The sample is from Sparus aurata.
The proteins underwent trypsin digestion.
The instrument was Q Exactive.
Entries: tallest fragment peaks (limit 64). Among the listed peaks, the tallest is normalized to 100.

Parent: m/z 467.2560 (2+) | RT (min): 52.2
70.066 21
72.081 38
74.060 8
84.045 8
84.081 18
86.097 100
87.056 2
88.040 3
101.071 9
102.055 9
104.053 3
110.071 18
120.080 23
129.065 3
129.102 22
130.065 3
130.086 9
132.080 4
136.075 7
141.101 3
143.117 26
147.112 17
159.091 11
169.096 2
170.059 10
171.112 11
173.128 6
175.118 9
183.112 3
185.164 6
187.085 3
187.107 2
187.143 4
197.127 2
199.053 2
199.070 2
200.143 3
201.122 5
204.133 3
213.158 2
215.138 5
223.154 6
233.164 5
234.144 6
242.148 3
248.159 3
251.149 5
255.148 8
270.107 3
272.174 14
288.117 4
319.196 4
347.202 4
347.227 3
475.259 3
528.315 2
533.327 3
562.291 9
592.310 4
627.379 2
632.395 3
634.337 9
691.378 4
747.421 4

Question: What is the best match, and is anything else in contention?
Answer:
- WIASEISK [very strong]

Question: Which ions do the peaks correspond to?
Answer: 147.11 y1, 234.14 y2, 347.23 y3, 634.34 y6, 747.42 y7, 129.10 y1-H2O, 130.09 y1-NH3, 272.17 a2, 270.11 int(ASE-H2O), 288.12 int(ASE), 84.05 immonium E-H2O, 84.08 immonium K-NH3, 86.10 immonium L/I, 102.06 immonium E, 159.09 immonium W